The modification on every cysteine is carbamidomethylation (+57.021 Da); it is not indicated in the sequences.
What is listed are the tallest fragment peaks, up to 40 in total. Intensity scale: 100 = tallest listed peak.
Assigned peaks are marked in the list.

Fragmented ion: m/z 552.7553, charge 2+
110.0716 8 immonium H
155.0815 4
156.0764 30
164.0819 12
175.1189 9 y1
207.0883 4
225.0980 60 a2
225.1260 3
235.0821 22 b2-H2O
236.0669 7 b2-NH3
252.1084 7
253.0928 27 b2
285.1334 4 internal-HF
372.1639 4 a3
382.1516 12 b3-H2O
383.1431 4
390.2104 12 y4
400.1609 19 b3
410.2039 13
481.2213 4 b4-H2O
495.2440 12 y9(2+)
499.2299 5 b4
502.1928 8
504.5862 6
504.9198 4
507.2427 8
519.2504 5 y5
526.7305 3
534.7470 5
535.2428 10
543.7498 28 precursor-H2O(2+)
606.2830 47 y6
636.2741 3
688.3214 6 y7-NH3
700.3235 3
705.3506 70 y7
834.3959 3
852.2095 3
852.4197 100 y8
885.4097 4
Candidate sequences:
* N(+0.98)HFVSEAGSR [confident]
Bond coverage: 7 of 9

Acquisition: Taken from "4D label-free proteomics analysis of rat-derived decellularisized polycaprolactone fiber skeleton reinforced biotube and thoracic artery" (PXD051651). organism=Rattus norvegicus. Sample conditions: material: decellularized polycaprolactone fiber reinforced biotube. Proteolysis: trypsin. MS/MS on Orbitrap Fusion, fragmentation by HCD.